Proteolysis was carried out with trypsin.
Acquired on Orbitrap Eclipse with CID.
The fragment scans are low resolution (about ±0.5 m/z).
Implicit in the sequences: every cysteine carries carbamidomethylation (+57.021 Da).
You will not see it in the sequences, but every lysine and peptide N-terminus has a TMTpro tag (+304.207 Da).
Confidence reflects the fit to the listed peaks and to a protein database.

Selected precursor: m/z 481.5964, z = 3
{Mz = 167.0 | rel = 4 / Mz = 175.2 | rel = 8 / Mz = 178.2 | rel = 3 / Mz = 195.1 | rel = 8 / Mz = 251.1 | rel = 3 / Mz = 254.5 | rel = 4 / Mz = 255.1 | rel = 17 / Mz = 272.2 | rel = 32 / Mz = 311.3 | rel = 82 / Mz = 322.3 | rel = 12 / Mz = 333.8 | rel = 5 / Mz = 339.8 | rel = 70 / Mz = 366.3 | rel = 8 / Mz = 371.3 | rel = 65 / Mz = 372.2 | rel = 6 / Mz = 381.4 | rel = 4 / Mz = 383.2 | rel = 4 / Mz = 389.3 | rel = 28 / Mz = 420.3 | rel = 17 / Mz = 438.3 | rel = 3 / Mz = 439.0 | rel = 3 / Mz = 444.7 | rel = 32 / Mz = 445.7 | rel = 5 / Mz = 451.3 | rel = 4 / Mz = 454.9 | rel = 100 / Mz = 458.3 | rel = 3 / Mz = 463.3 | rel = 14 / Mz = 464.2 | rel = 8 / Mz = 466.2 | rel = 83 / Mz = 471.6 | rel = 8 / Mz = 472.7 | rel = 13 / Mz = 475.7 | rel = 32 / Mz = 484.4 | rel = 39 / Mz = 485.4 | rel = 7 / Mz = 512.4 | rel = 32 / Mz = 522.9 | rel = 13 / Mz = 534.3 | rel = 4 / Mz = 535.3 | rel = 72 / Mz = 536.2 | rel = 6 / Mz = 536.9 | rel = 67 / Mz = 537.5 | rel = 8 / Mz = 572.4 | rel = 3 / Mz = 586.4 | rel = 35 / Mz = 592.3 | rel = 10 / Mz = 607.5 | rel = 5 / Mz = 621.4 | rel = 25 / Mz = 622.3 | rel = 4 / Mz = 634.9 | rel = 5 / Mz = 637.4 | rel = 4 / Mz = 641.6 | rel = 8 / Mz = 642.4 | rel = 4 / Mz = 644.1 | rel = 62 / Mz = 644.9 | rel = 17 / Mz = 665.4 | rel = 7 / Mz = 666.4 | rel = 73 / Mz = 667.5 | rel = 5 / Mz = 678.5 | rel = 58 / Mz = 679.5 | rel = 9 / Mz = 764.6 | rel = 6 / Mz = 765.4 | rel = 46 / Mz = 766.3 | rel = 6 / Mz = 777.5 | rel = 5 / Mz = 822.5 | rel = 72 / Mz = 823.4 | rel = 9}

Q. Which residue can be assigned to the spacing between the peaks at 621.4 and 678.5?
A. The residue matching the gap of 57.1 is glycine (G), residue mass 57.0.

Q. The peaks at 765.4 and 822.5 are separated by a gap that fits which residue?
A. The gap amounts to 57.1; the matching residue is glycine (G) at residue mass 57.0.

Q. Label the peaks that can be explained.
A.
175.2 y1
255.1 y2-NH3
272.2 y2
311.3 y5²⁺
339.8 y6²⁺
371.3 y3
372.2 y3 iso1
389.3 y7²⁺
420.3 b1
454.9 y8²⁺
475.7 precursor-H2O³⁺
484.4 y4
485.4 y4 iso1
512.4 y9²⁺
535.3 b2
536.2 b2 iso1
536.9 b7²⁺
586.4 b8²⁺
621.4 y5
622.3 y5 iso1
634.9 b9²⁺
666.4 b3
667.5 b3 iso1
678.5 y6
679.5 y6 iso1
765.4 b4
766.3 b4 iso1
777.5 y7
822.5 b5
823.4 b5 iso1

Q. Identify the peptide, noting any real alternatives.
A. DDMVGHLVPR
P(correct): 99%

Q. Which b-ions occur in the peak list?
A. b1, b2, b3, b4, b5, b7, b8 and b9.

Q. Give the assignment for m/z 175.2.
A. m/z 175.2 corresponds to y1, i.e. the last residue (R), charge 1+.

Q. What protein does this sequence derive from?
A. histidine kinase (DEJ48_12955, A0A5P2BUL8), residues 69 to 78; number of other genes with the same peptide: 5.

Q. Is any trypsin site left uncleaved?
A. No missed sites.